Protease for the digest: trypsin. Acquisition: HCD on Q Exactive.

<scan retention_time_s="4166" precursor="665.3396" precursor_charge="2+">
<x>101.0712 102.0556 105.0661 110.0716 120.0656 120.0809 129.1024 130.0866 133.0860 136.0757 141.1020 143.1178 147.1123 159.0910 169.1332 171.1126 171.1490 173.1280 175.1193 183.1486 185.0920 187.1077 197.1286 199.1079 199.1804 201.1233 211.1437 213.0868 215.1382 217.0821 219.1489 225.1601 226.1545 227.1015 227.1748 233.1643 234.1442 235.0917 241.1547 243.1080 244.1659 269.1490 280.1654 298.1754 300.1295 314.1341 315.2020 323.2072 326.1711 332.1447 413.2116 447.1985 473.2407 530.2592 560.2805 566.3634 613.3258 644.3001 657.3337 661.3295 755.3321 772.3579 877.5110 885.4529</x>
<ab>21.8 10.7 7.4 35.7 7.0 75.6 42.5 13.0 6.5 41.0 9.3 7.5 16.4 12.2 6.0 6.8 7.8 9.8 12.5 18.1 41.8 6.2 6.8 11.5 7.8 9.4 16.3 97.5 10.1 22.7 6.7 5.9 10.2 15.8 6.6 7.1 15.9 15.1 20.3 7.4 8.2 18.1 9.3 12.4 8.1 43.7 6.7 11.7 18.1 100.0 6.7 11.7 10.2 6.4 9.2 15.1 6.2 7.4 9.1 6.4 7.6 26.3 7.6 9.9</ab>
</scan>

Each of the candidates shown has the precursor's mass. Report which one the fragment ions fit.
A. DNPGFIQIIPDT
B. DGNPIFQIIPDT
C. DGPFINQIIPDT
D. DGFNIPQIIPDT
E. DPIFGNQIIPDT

Final answer: E, DPIFGNQIIPDT. How many b and y ions match? 6 for A, 6 for B, 7 for C, 6 for D and 10 for E.

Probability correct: 99%
Fragment annotation:
| m/z | ion |
|---|---|
| 101.0712 | imm(Q) |
| 102.0556 | y(1)-H2O |
| 120.0656 | y(1) |
| 120.0809 | imm(F) |
| 183.1486 | PI-CO internal |
| 185.0920 | a(2) |
| 199.1804 | II-CO internal |
| 211.1437 | PI internal |
| 213.0868 | b(2) |
| 217.0821 | y(2)-H2O |
| 227.1748 | II internal |
| 235.0917 | y(2) |
| 243.1080 | NQ internal |
| 298.1754 | a(3) |
| 300.1295 | GNQ internal |
| 314.1341 | y(3)-H2O |
| 326.1711 | b(3) |
| 332.1447 | y(3) |
| 413.2116 | GNQI internal |
| 447.1985 | FGNQ internal |
| 473.2407 | b(4) |
| 530.2592 | b(5) |
| 644.3001 | b(6) |
| 657.3337 | PIFGNQ internal |
| 755.3321 | b(7)-NH3 |
| 772.3579 | b(7) |
| 885.4529 | b(8) |